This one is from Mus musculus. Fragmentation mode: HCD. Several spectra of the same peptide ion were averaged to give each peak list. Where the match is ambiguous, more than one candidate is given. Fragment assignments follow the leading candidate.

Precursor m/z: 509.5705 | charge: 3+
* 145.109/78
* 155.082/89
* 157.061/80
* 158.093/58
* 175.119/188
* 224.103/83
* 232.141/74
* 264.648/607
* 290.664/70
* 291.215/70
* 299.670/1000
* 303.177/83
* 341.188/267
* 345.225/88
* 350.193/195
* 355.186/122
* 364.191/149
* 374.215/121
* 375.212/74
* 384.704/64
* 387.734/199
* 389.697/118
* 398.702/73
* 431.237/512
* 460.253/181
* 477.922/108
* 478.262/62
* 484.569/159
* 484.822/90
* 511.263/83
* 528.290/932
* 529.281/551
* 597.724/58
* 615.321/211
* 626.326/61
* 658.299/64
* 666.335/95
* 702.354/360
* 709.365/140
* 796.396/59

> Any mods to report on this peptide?
Yes. Modification entry: an iTRAQ 4-plex tag on the N-terminus and phosphorylation on S4.

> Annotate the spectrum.
175.119 [y1 +R]; 303.177 [y3 +GA]; 374.215 [y4 +A]; 431.237 [y5 +G]; 528.290 [y6 +P]; 264.648 [y6^2]; 615.321 [y7 +S]; 702.354 [y8 +S]; 232.141 [b1 +(+144.10)-S]; 345.225 [b2 +L]; 460.253 [b3 +D]; 158.093 [y1-NH3]; 511.263 [y6-NH3]; 626.326 [b5-H3PO4]; 155.082 [internal PG]; 145.109 [whole tag]

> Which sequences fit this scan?
(+144.10)-SLDS(+79.97)PTSSPGAGAR (prob. 0.95)

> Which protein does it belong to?
GEM-interacting protein (Gmip, Q6PGG2), residues 433 to 446.

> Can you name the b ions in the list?
b1, b2 and b3.